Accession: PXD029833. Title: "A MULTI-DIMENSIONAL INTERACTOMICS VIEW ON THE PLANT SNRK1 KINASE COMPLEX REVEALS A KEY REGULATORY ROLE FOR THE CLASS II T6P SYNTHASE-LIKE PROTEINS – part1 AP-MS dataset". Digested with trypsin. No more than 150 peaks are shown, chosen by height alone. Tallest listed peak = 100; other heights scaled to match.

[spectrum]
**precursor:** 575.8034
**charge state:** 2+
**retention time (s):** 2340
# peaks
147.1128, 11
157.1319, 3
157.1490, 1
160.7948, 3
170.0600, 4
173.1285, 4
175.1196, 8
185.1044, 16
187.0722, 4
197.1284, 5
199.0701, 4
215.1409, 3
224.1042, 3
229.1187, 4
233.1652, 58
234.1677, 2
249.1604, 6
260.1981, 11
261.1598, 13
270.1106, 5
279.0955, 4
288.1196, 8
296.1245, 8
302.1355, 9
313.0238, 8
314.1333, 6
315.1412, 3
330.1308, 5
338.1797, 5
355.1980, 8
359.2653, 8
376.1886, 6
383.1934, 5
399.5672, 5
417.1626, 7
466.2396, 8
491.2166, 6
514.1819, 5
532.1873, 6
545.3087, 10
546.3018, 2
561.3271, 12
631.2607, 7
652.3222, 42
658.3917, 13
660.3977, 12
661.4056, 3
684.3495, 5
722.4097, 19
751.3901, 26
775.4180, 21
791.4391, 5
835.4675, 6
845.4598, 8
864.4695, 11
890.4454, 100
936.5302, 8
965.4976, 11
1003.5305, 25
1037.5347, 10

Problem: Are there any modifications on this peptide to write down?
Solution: None to report.

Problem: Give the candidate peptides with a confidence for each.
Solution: FLDDVSDVLK
Estimated confidence: 99%

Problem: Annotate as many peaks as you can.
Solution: y1 147.1128 | int. LD 229.1187 | a2 233.1652 | a2 isotope 234.1677 | y2 260.1981 | b2 261.1598 | int. DVS 302.1355 | int. DDV 330.1308 | y3 359.2653 | b3 376.1886 | int. DDVS 417.1626 | b4 491.2166 | y5 561.3271 | y6 660.3977 | y6 isotope 661.4056 | y7 775.4180 | y8 890.4454 | y9 1003.5305